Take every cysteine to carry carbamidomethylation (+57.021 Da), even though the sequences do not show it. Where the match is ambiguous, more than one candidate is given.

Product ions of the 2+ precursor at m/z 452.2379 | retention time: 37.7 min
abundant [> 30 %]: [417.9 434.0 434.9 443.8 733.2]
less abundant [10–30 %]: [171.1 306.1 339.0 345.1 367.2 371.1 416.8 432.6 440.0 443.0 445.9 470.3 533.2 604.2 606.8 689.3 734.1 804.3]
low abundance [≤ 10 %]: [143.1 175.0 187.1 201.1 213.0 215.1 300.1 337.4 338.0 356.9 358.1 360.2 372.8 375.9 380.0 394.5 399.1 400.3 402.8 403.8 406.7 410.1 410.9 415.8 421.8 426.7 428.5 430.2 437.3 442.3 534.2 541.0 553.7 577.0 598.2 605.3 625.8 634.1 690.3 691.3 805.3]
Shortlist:
* VAEAVQMR, 0.99
Modified residues: none
Monoisotopic mass: 902.4644 Da
Explained intensity: 43%
Bonds covered: 7 of 7
Peak labels: 143.1 a2, 171.1 b2, 175.0 y1, 300.1 b3, 306.1 y2, 367.2 y6^2, 371.1 b4, 434.0 y3, 443.0 precursor-18^2, 470.3 b5, 533.2 y4, 534.2 y4 isotope, 598.2 b6, 604.2 y5, 605.3 y5 isotope, 733.2 y6, 734.1 y6 isotope, 804.3 y7, 805.3 y7 isotope

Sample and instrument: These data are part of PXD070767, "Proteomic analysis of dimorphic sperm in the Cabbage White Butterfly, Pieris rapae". The sample analysed here came from Pieris rapae rapae. Conditions of this sample: health: wild-caught adult male. The protein sample was treated with trypsin for digestion. Instrument: Orbitrap Fusion Lumos; fragmentation: CID. Fragments were measured at unit resolution, so match them within 0.5 m/z.